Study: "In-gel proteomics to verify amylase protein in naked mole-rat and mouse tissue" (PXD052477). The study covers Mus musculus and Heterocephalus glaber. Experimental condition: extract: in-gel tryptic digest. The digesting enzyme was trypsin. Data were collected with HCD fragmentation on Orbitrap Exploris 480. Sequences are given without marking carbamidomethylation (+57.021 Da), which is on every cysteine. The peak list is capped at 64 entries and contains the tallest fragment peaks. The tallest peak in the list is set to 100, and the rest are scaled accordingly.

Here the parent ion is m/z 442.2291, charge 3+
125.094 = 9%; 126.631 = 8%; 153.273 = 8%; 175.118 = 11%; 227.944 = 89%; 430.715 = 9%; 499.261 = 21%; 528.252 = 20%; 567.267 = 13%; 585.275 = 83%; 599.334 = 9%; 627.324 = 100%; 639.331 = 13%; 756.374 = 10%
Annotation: 175.12 [y1 +R] | 528.25 [y4 +SHE] | 585.28 [y5 +G] | 499.26 [b5] | 627.32 [b7 +AG] | 567.27 [y5-H2O]
Candidate peptides: {"ERAAAAGLGSHER": 0.90}
PTMs: none; Elemental formula: C53H89N21O19; Monoisotopic mass: 1323.6644 Da; Error: +0.8 ppm; Intensity explained: 61%; Bonds covered: 5 of 12; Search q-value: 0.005; Source protein: Calpain-2 catalytic subunit (LOC101720177, A0AAX6Q8C9); Position in protein: 11-23; Neutral mass: 1323.665 Da; Stretches of unproven order: E1-A5, A6-G7, S10-E12